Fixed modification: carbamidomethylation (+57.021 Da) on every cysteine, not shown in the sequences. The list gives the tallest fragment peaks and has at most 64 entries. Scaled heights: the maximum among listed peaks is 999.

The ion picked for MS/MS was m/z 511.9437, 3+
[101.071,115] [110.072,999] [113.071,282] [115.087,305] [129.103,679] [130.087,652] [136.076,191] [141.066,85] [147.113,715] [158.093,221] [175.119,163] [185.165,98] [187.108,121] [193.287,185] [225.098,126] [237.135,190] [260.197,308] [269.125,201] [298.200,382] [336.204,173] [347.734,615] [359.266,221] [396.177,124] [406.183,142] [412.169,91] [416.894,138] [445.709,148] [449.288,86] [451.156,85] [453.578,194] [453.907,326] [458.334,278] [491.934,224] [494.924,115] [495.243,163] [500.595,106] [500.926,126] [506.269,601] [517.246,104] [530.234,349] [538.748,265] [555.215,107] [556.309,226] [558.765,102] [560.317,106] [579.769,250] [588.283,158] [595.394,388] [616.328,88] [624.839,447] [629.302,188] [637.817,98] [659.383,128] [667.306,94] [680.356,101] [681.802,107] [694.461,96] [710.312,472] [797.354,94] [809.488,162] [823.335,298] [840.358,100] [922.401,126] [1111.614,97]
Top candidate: R[Deamidated]QHSSQDVHVVLK
Estimated probability: 90%
Alternatives: RQ[Deamidated]HSSQDVHVVLK 5%
These differ only in where the modification sits.
PTMs: citrullination on R1; Calculated monoisotopic mass: 1532.8059 Da; Error: +2.2 ppm; Residues the ladder does not order: R1-Q2, S4-Q6
Peak labels, assuming the first:
147.113 → y1
260.197 → y2
359.266 → y3
458.334 → y4
595.394 → y5
298.200 → y5++
694.461 → y6
347.734 → y6++
809.488 → y7
1111.614 → y10
556.309 → y10++
624.839 → y11++
416.894 → y11+++
840.358 → b7
538.748 → b9++
588.283 → b10++
637.817 → b11++
129.103 → y1-H2O
130.087 → y1-NH3
616.328 → y11-NH3++
680.356 → y12-NH3++
269.125 → b2-NH3
406.183 → b3-NH3
823.335 → b7-NH3
412.169 → b7-NH3++
922.401 → b8-NH3
530.234 → b9-NH3++
579.769 → b10-NH3++
629.302 → b11-NH3++
506.269 → prec-NH3+++
225.098 → int HS
237.135 → int VH
336.204 → int VHV
449.288 → int HVVL
101.071 → imm. Q
110.072 → imm. H

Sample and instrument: Species sampled: Homo sapiens. Conditions of this sample: material: saliva; clinical group: healthy; fraction: 6. Digestion enzyme: trypsin. Dissociation method: HCD.